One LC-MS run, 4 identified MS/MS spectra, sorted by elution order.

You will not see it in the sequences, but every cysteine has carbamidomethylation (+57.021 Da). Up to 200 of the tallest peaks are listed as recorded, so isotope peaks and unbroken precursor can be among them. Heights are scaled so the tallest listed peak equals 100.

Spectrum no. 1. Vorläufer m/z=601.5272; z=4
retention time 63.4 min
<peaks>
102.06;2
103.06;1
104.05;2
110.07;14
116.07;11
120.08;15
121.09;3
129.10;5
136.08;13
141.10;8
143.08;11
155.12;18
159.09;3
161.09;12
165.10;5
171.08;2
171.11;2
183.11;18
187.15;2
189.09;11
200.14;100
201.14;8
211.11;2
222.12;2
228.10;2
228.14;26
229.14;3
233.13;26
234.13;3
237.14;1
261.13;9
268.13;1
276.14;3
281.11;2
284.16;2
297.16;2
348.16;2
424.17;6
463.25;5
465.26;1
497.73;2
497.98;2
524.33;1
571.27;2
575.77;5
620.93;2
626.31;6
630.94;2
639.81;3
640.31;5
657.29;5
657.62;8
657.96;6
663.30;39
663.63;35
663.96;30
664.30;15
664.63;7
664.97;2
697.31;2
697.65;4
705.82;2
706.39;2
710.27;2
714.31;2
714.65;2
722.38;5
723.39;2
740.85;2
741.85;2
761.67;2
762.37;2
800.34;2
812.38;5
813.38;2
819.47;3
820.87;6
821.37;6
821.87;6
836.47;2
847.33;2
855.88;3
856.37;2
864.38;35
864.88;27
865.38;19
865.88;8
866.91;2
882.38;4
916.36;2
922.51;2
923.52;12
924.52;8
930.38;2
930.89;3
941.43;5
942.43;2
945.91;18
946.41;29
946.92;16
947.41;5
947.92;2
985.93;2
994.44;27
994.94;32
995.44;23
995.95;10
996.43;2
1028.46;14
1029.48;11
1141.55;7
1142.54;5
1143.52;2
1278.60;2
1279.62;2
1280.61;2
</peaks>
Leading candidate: NISTPYSCAMHLSEWYCRK (0.99)
PTMs: only the fixed ones
Error: +7.9 ppm
Matched intensity: 69%
Species: Homo sapiens
Interpreted peaks: y3+ 463.25 | y4+ 626.31 | y5+ 812.38 | y6+ 941.43 | y7+ 1028.46 | y8+ 1141.55 | y8++ 571.27 | y9+ 1278.60 | y9++ 639.81 | y11++ 740.85 | y12++ 820.87 | y13++ 864.38 | y14++ 945.91 | y14+++ 630.94 | y15+++ 663.30 | b2+ 228.14 | b9+ 994.44 | y1-H2O+ 129.10 | y13-NH3++ 855.88 | y15-NH3++ 985.93 | b2-NH3+ 211.11 | b3-H2O+ 297.16 | a2+ 200.14 | internal ST-CO 161.09 | internal ST-H2O 171.08 | internal ST 189.09 | internal PY-CO 233.13 | internal PY 261.13 | internal PYS 348.16 | internal PYSCAM 710.27 | immonium E 102.06 | immonium M 104.05 | immonium H 110.07 | immonium Y 136.08 | immonium W 159.09 | a2+ M+1 201.14 | b2+ M+1 229.14 | internal PY-CO M+1 234.13 | y15+++ M+1 663.63 | y15+++ M+2 663.96 | y15+++ M+3 664.30 | y5+ M+1 813.38 | y12++ M+1 821.37 | y12++ M+2 821.87 | y13++ M+1 864.88 | y13++ M+2 865.38 | y13++ M+3 865.88 | y6+ M+1 942.43 | y14++ M+1 946.41 | y14++ M+2 946.92 | b9+ M+1 995.44 | y8+ M+1 1142.54

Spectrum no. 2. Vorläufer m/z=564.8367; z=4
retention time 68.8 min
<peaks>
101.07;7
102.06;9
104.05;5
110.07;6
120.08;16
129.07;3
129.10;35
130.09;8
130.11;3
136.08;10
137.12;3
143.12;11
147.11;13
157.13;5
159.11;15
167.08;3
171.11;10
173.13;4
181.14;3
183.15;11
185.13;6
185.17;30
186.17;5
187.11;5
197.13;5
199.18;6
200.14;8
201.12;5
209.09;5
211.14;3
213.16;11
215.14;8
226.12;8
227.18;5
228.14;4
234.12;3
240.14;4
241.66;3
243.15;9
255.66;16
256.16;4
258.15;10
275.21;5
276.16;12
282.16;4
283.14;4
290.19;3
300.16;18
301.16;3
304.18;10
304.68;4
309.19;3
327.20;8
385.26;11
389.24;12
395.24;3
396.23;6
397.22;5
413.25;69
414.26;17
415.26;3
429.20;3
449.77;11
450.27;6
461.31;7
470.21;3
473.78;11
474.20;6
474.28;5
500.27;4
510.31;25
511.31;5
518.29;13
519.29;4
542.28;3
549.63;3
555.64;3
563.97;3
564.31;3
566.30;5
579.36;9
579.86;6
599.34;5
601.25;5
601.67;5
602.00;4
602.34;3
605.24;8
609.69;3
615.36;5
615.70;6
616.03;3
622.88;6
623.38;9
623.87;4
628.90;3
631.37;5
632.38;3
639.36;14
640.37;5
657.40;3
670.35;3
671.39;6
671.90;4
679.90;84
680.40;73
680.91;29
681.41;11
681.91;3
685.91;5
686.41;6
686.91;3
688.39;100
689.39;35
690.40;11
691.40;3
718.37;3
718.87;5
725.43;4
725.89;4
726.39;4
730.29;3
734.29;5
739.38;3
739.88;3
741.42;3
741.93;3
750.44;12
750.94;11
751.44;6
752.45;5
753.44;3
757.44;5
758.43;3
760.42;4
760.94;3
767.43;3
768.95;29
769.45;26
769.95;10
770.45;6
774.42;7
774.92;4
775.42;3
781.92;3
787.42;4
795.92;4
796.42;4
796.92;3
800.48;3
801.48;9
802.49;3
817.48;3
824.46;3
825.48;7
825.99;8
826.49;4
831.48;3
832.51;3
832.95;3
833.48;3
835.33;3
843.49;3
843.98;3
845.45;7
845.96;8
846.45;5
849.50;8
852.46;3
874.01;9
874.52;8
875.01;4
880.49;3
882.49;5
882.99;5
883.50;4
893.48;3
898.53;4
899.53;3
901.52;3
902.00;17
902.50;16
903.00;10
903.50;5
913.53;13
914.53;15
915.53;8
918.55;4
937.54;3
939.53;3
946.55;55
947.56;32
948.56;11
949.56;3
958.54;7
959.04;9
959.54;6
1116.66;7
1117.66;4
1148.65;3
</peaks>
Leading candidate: NKGIPPLSLRPANPLGIEIEK (0.99)
PTMs: none
Error: +7.8 ppm
Matched intensity: 53%
Species: Homo sapiens
Interpreted peaks: y1+ 147.11 | y2+ 276.16 | y3+ 389.24 | y4+ 518.29 | y5+ 631.37 | y6+ 688.39 | y7+ 801.48 | y8+ 898.53 | y8++ 449.77 | y13++ 725.43 | y14++ 768.95 | y15++ 825.48 | y16++ 874.01 | y17+++ 615.36 | b2+ 243.15 | b4+ 413.25 | b5+ 510.31 | b5++ 255.66 | b6++ 304.18 | b12++ 622.88 | b13++ 679.90 | y1-H2O+ 129.10 | y1-NH3+ 130.09 | y2-H2O+ 258.15 | y4-H2O+ 500.27 | y17-H2O++ 913.53 | b2-NH3+ 226.12 | b3-H2O+ 282.16 | b3-NH3+ 283.14 | b4-H2O+ 395.24 | b4-NH3+ 396.23 | b13-NH3++ 671.39 | a4+ 385.26 | internal GI-CO 143.12 | internal GI 171.11 | internal LS-CO 173.13 | internal IP-CO 183.15 | internal LS 201.12 | internal IP 211.14 | internal PLGIEI 623.38 | immonium E 102.06 | y1-H2O+ M+1 130.11 | b5++ M+1 256.16 | b6++ M+1 304.68 | b4+ M+1 414.26 | b4+ M+2 415.26 | y8++ M+1 450.27 | b5+ M+1 511.31 | y4+ M+1 519.29 | y17+++ M+1 615.70 | y17+++ M+2 616.03 | y5+ M+1 632.38 | b13-NH3++ M+1 671.90 | b13++ M+1 680.40 | b13++ M+2 680.91 | b13++ M+3 681.41 | y6+ M+1 689.39 | y6+ M+2 690.40 | y6+ M+3 691.40 | y14++ M+1 769.45 | y14++ M+2 769.95 | y14++ M+3 770.45 | y7+ M+1 802.49 | y15++ M+1 825.99 | y15++ M+2 826.49 | y16++ M+1 874.52 | y16++ M+2 875.01 | y8+ M+1 899.53

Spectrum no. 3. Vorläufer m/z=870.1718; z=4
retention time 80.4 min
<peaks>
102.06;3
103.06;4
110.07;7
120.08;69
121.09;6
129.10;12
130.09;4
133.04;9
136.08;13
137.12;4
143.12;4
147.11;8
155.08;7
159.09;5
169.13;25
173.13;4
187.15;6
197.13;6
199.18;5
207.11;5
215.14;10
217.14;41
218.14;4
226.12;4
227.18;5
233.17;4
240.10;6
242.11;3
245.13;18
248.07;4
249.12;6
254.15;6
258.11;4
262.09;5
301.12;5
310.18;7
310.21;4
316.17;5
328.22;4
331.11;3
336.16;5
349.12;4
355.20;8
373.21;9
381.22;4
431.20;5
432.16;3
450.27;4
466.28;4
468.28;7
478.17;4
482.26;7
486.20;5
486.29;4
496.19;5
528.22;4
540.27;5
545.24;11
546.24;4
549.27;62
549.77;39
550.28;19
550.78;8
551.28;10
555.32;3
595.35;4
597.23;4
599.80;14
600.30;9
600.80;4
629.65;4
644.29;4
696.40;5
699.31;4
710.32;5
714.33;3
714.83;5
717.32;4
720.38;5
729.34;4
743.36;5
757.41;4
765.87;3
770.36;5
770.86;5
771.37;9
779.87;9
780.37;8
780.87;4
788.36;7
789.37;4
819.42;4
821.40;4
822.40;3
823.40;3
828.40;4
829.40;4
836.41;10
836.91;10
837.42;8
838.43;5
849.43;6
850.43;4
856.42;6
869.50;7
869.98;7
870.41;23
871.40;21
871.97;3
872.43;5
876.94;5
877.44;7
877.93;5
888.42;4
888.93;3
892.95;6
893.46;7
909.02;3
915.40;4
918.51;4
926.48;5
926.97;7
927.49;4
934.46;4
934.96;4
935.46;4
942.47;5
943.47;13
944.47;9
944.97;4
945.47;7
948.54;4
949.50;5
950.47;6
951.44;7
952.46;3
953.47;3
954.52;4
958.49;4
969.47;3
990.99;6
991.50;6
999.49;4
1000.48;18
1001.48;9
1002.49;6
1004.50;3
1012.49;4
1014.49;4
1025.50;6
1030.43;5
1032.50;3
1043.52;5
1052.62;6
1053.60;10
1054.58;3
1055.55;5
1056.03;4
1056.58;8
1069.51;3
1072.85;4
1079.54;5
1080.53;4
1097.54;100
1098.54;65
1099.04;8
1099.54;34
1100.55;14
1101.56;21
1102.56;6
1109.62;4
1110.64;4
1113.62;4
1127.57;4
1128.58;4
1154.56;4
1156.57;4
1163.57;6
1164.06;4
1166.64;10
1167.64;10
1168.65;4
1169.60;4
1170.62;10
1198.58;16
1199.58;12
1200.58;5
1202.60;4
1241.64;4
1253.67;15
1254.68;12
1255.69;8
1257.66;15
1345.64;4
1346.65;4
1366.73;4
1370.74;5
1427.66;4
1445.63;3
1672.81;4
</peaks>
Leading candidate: IMADNPSWDGEKTIIITCSFTPGSCTLTAYK (0.99)
PTMs: only the fixed ones
Error: +8.0 ppm
Matched intensity: 56%
Species: Homo sapiens
Interpreted peaks: y1+ 147.11 | y2+ 310.18 | y3+ 381.22 | y4+ 482.26 | y5+ 595.35 | y6+ 696.40 | y8+ 943.47 | y9+ 1000.48 | y10+ 1097.54 | y10++ 549.27 | y11+ 1198.58 | y11++ 599.80 | b2+ 245.13 | b3+ 316.17 | b4+ 431.20 | b5+ 545.24 | b8+ 915.40 | b9+ 1030.43 | b13+ 1445.63 | b14++ 779.87 | b15++ 836.41 | b16++ 892.95 | y1-H2O+ 129.10 | y1-NH3+ 130.09 | y10-H2O+ 1079.54 | y10-H2O++ 540.27 | b5-NH3+ 528.22 | b13-H2O++ 714.33 | b18-H2O++ 1014.49 | a2+ 217.14 | internal PG 155.08 | internal TI-CO 187.15 | internal TI-H2O 197.13 | internal II-CO 199.18 | internal TI 215.14 | internal II 227.18 | internal PGS 242.11 | internal CS 248.07 | internal FT 249.12 | internal TC 262.09 | internal ADN 301.12 | internal TII-H2O 310.21 | internal TII 328.22 | internal TCS-H2O 331.11 | internal SFT 336.16 | internal TCS 349.12 | internal MADN 432.16 | internal PSWD 486.20 | internal TCSF 496.19 | immonium E 102.06 | immonium F 120.08 | immonium C(cam) 133.04 | immonium Y 136.08 | immonium W 159.09 | immonium F M+1 121.09 | a2+ M+1 218.14 | b5+ M+1 546.24 | y10++ M+1 549.77 | y10++ M+2 550.28 | y10++ M+3 550.78 | y11++ M+1 600.30 | b13-H2O++ M+1 714.83 | b14++ M+1 780.37 | b14++ M+2 780.87 | b15++ M+1 836.91 | b15++ M+2 837.42 | b16++ M+1 893.46 | y8+ M+1 944.47 | y8+ M+2 945.47 | y9+ M+1 1001.48 | y9+ M+2 1002.49 | y10+ M+1 1098.54 | y10+ M+2 1099.54 | y10+ M+3 1100.55 | y11+ M+1 1199.58 | y11+ M+2 1200.58

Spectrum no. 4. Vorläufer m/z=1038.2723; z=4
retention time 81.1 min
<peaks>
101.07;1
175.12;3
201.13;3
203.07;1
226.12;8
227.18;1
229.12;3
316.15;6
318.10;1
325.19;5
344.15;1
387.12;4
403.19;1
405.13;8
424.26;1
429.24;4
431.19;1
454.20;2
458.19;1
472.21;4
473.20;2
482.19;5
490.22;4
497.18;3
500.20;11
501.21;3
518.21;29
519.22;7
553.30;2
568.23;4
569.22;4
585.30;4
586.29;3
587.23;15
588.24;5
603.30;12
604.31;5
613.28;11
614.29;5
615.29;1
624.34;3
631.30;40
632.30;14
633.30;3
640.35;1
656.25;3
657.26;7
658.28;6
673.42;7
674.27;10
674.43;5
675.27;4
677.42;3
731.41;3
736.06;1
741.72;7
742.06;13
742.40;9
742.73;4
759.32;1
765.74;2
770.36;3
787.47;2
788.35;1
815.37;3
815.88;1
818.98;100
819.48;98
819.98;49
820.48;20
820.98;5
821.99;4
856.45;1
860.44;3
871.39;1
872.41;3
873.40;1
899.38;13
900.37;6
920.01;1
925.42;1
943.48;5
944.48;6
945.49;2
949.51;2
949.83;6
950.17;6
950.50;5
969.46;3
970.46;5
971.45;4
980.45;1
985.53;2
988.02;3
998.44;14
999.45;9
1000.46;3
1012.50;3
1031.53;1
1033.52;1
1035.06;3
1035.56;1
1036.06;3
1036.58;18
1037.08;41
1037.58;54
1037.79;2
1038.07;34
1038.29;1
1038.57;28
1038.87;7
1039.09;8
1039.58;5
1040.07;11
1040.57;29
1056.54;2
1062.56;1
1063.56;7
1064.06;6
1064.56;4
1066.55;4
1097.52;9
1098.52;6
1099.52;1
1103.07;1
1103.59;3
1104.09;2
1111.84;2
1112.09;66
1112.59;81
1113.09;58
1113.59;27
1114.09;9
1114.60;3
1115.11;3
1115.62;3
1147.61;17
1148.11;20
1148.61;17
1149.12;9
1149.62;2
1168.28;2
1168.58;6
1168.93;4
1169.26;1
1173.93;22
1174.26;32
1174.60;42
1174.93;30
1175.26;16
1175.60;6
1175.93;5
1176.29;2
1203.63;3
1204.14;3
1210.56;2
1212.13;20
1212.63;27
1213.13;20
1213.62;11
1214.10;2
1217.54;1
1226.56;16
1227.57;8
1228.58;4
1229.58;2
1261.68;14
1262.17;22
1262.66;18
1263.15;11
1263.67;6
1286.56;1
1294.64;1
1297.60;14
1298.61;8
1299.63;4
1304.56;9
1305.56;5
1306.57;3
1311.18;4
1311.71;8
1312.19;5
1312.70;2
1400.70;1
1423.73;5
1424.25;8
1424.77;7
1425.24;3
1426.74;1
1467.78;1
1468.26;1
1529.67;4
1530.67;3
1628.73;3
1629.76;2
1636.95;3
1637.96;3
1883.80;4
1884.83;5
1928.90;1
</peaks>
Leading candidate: LSDSDIPGSSEESPQVVEAPGTESDPRLPTVLESELVQR (0.90)
PTMs: none
Error: +8.8 ppm
Matched intensity: 63%
Species: Homo sapiens
Interpreted peaks: y1+ 175.12 | y6+ 731.41 | y7+ 860.44 | y14+ 1636.95 | y14++ 818.98 | y16++ 920.01 | y18++ 1035.06 | y19++ 1063.56 | y20++ 1112.09 | y20+++ 741.72 | y21++ 1147.61 | y22++ 1212.13 | y23++ 1261.68 | y24++ 1311.18 | y26+++ 949.51 | y33+++ 1173.93 | b2+ 201.13 | b3+ 316.15 | b4+ 403.19 | b5+ 518.21 | b6+ 631.30 | b9+ 872.41 | b12+ 1217.54 | b13+ 1304.56 | b15+ 1529.67 | b16+ 1628.73 | y20-H2O++ 1103.07 | y20-NH3++ 1103.59 | y22-NH3++ 1203.63 | b5-H2O+ 500.20 | b6-H2O+ 613.28 | b13-H2O+ 1286.56 | a5+ 490.22 | a6+ 603.30 | internal SD 203.07 | internal PQ 226.12 | internal DI 229.12 | internal DSD 318.10 | internal PQV 325.19 | internal SDSD 405.13 | internal PQVV 424.26 | internal VLES 429.24 | internal PGSSE 458.19 | internal PGTES 472.21 | internal PQVVE 553.30 | internal PGSSEE 587.23 | internal PQVVEA 624.34 | immonium Q 101.07 | b5-H2O+ M+1 501.21 | b5+ M+1 519.22 | internal PGSSEE M+1 588.24 | a6+ M+1 604.31 | b6-H2O+ M+1 614.29 | b6+ M+1 632.30 | b6+ M+2 633.30 | y20+++ M+1 742.06 | y20+++ M+2 742.40 | y20+++ M+3 742.73 | y14++ M+1 819.48 | y14++ M+2 819.98 | y14++ M+3 820.48 | y18++ M+1 1035.56 | y19++ M+1 1064.06 | y19++ M+2 1064.56 | y20-NH3++ M+1 1104.09 | y20++ M+1 1112.59 | y20++ M+2 1113.09 | y20++ M+3 1113.59 | y21++ M+1 1148.11 | y21++ M+2 1148.61 | y21++ M+3 1149.12 | y33+++ M+1 1174.26 | y33+++ M+2 1174.60 | y33+++ M+3 1174.93 | y22-NH3++ M+1 1204.14 | y22++ M+1 1212.63 | y22++ M+2 1213.13 | y23++ M+1 1262.17 | y23++ M+2 1262.66 | y23++ M+3 1263.15 | b13+ M+1 1305.56 | b13+ M+2 1306.57 | b15+ M+1 1530.67 | y14+ M+1 1637.96

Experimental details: The biological material was derived from Homo sapiens. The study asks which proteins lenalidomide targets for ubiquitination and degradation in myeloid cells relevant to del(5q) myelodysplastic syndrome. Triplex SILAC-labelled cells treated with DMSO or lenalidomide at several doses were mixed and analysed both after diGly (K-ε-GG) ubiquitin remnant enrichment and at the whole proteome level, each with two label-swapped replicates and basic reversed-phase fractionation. Experimental condition: extract: whole proteome; method: triplex SILAC (light/medium/heavy), basic reversed-phase fractionation, Q Exactive; silac mix: light DMSO, medium lenalidomide 1 uM, heavy lenalidomide 10 uM; fraction: 21. The sample was digested using trypsin. MS/MS fragmentation: HCD.